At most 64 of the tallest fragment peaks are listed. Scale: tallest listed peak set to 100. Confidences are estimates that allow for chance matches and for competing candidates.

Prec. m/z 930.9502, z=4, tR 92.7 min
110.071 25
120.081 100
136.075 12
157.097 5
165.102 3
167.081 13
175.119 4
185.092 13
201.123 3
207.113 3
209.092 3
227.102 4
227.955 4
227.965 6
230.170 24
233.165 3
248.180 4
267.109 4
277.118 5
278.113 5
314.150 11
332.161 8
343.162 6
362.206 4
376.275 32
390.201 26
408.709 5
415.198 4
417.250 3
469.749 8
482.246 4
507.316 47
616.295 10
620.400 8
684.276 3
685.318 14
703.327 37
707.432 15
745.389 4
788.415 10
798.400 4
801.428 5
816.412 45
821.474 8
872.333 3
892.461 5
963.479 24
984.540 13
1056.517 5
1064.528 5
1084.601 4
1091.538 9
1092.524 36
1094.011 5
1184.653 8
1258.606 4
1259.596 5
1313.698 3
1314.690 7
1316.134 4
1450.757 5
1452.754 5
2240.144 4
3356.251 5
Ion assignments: 376.275 is y1; 507.316 is y2; 620.400 is y3; 707.432 is y4; 821.474 is y5; 984.540 is y6; 1184.653 is y8; 1313.698 is y9; 1450.757 is y10; 390.201 is b1; 616.295 is b3; 703.327 is b4; 816.412 is b5; 963.479 is b6; 1092.524 is b7; 685.318 is b4-H2O; 798.400 is b5-H2O; 1258.606 is b9-H2O; 362.206 is a1; 788.415 is a5; 1064.528 is a7; 157.097 is int(PS-CO); 167.081 is int(PS-H2O); 185.092 is int(PS); 201.123 is int(SL); 209.092 is int(PE-H2O); 227.102 is int(PE); 267.109 is int(HE); 277.118 is int(FQ(+0.98)); 278.113 is int(YN); 314.150 is int(PSF-H2O); 332.161 is int(PSF); 110.071 is Imm-H; 120.081 is Imm-F; 136.075 is Imm-Y; 230.170 is tag ion
Suggested sequence: (+229.16)-C(+57.02)PESLFQ(+0.98)PSFLGMESC(+57.02)GIHETVYNSIMK(+229.16)
Estimated confidence: 85%
Lower-ranked matches: another sequence or form, probability 15%
Mods: a TMT 6/10/11-plex tag on the N-terminus, carbamidomethylation on C1, deamidation on Q7, carbamidomethylation on C16 and a TMT 6/10/11-plex tag on K28; Chemical formula: C158[13C]8H256N36[15N]2O50S4; Calculated monoisotopic mass: 3719.7749 Da; Precursor mass error: -0.9 ppm; Order not fixed by the main ion series: P2-E3, P8-I18, T21-V22

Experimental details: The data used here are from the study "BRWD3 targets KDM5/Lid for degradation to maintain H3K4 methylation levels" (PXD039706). Sample from Drosophila melanogaster. Sample conditions: material: embryos; time: 18-24 h after egg laying; extract: anti-HA immunoprecipitation; mixed conditions: BRWD3-HA IP and Oregon-R control IP, 3 replicates each. Digestion of the proteins employed trypsin. The mass spectrometer used was Orbitrap Fusion, with HCD as the fragmentation method.